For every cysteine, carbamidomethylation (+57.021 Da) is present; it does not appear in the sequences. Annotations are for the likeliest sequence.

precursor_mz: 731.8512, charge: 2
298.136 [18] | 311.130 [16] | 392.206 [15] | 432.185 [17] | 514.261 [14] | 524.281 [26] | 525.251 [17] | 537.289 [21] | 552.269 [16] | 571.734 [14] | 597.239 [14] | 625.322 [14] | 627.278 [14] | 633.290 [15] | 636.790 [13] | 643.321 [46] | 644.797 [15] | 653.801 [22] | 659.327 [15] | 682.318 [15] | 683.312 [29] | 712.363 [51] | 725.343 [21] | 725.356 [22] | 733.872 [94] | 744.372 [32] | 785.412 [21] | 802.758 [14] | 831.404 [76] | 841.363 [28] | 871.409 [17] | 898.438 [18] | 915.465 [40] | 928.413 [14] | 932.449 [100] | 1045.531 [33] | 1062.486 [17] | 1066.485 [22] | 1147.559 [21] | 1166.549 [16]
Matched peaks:
m/z 643.321: y5
m/z 744.372: y6
m/z 831.404: y7
m/z 932.449: y8
m/z 1045.531: y9
m/z 682.318: y12^2
m/z 644.797: b12^2
m/z 514.261: y9-18^2
m/z 432.185: GCTL internal
Proposed sequence: VGCTLTSTYAHPR
How sure: 0.99
Mods: only the fixed ones
Theoretical neutral mass: 1461.7034 Da
Mass error: -10.7 ppm
Share of listed intensity explained: 33%
Bond coverage: 7 of 12
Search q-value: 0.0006

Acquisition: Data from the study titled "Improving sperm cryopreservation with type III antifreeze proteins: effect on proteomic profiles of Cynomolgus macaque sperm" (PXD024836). Recorded for this sample: organism: Macaca fascicularis; material: sperm. Protease used: trypsin. Instrument for these spectra: timsTOF Pro.